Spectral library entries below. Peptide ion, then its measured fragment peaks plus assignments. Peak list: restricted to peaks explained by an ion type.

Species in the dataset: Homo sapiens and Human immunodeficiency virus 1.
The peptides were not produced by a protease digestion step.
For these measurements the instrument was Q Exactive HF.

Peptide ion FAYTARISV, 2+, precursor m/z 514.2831
72.080  0.16 imm(V) | 74.060  0.01 imm(T) | 86.096  0.19 imm(L/I) | 118.086  0.04 y1 | 120.081  1.00 imm(F) |
136.076  0.75 imm(Y) | 191.118  0.61 a2 | 201.123  0.01 int. IS | 205.118  0.05 y2 | 219.113  0.37 b2 |
237.123  0.04 int. YT-28 | 265.118  0.05 int. YT | 382.175  0.03 b3 | 405.230  0.02 y7(2+) | 474.304  0.04 y4 |
492.256  0.02 int. YTAR | 545.340  0.25 y5 | 646.388  0.42 y6 | 791.440  0.09 y7-18 | 809.450  0.60 y7 |
862.478  0.04 y8-18 | 880.488  0.12 y8
Confidence: 99%

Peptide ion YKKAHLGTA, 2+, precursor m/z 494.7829
74.060  0.04 imm(T) | 84.081  0.13 imm(K-17) | 110.071  0.04 imm(H) | 136.076  0.31 imm(Y) | 159.076  0.14 int. GT |
173.092  0.08 y2-18 | 191.102  0.10 y2 | 209.103  0.05 int. AH | 223.155  0.04 int. HL-28 | 230.113  0.08 y3-18 |
251.150  0.04 int. HL | 275.138  0.09 b2-17 | 292.165  0.19 b2 | 322.186  0.04 int. AHL | 337.197  0.04 int. KAH |
343.197  0.11 y4-18 | 371.223  0.11 b6(2+) | 399.733  0.06 b7(2+) | 404.245  0.05 y8-18(2+) | 450.281  0.06 int. KAHL |
480.255  0.04 y5-18 | 498.266  0.03 y5 | 569.304  0.06 y6 | 610.346  0.05 b5-18 | 628.354  0.07 b5 |
679.387  0.13 y7-18 | 697.397  0.62 y7 | 741.439  0.10 b6 | 825.495  0.25 y8 | 881.497  0.10 b8-18 |
899.508  0.36 b8 | 988.555  1.00 precursor
Confidence: 99%

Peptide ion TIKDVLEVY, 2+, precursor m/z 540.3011
84.044  0.05 imm(E-18) | 84.081  0.16 imm(K-17) | 86.096  0.73 imm(L/I) | 102.055  0.12 imm(E) | 136.075  0.39 imm(Y) |
182.081  1.00 y1 | 187.144  0.22 a2 | 215.138  0.08 b2 | 281.149  0.22 y2 | 342.202  0.05 int. VLE |
456.280  0.07 int. IKDV | 457.227  0.03 int. DVLE | 458.260  0.04 b4 | 557.328  0.08 b5 | 670.411  0.05 b6 |
799.453  0.19 b7
Confidence: 99%

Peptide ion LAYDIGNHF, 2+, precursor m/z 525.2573
86.096  0.82 imm(L/I) | 110.071  0.07 imm(H) | 120.081  0.34 imm(F) | 136.075  1.00 imm(Y) | 157.133  0.47 a2 |
166.086  0.13 y1 | 185.128  0.31 b2 | 303.145  0.13 y2 | 350.134  0.04 int. AYD | 457.182  0.05 y4-17 |
463.218  0.04 b4 | 474.209  0.13 y4 | 587.292  0.16 y5 | 702.319  0.12 y6 | 865.383  0.14 y7
Confidence: 99%

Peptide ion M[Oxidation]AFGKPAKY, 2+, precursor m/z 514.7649
84.081  1.00 imm(K-17) | 104.053  0.08 imm(M) | 120.081  0.42 imm(F) | 136.075  0.17 imm(Y) | 182.081  0.33 y1 |
191.084  0.86 a2 | 219.079  0.52 b2 | 297.191  0.41 int. KPA | 302.149  0.12 b3-64 | 310.175  0.20 y2 |
333.191  0.08 int. FGK | 366.147  0.29 b3 | 478.265  0.44 y4 | 663.381  0.33 y6 | 783.446  0.49 b8-64 |
810.448  0.57 y7 | 830.419  0.09 b8-17 | 847.445  0.15 b8 | 881.486  0.08 y8 | 1028.519  0.42 precursor
Confidence: 99%